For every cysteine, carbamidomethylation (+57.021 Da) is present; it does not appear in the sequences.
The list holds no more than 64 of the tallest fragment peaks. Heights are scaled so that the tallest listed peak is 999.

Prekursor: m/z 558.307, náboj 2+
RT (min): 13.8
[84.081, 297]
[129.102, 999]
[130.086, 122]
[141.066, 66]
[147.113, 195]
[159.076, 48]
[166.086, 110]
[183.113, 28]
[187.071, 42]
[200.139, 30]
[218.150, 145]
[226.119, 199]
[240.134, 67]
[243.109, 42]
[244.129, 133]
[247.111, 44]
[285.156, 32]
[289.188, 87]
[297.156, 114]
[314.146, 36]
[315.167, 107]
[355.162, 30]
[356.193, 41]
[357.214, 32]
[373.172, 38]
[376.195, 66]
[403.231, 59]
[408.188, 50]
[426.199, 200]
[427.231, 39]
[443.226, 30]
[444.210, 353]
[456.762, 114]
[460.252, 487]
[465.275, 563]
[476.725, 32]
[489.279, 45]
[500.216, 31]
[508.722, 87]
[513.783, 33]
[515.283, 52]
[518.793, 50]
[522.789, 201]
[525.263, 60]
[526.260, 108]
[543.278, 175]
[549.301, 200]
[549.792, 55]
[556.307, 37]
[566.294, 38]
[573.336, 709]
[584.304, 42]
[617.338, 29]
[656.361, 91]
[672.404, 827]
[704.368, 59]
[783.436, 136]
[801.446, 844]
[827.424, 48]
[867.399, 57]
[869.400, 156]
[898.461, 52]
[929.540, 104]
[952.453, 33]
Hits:
1. ADKEVLGNAAK | 0.99
Elemental formula: C47H82N14O17; Theoretical neutral mass: 1114.5982 Da; Matched intensity: 85%; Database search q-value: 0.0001; Protein match: RuBisCO large subunit-binding protein subunit beta, chloroplastic (P08927); Protein's organism: Pisum sativum
Identified fragments: 147.113 [y1], 218.150 [y2], 289.188 [y3], 403.231 [y4], 460.252 [y5], 573.336 [y6], 672.404 [y7], 801.446 [y8], 929.540 [y9], 465.275 [y9++], 522.789 [y10++], 187.071 [b2], 315.167 [b3], 444.210 [b4], 543.278 [b5], 656.361 [b6], 827.424 [b8], 898.461 [b9], 129.102 [y1-H2O], 130.086 [y1-NH3], 200.139 [y2-H2O], 443.226 [y5-NH3], 556.307 [y6-NH3], 783.436 [y8-H2O], 456.762 [y9-NH3++], 513.783 [y10-H2O++], 297.156 [b3-H2O], 426.199 [b4-H2O], 525.263 [b5-H2O], 159.076 [a2], 515.283 [a5], 549.301 [p-H2O++], 549.792 [p-NH3++], 243.109 [GNA internal], 244.129 [DK internal], 285.156 [LGN internal], 314.146 [GNAA internal], 355.162 [DKE-H2O internal], 356.193 [LGNA internal], 357.214 [KEV internal], 373.172 [DKE internal], 84.081 [immonium K-NH3]

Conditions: Species of origin: Lathyrus oleraceus. The sample: material: chloroplast membrane fraction; extract: sucrose gradient membrane fraction, in-gel tryptic digest. Enzyme: trypsin. Run on Orbitrap Eclipse.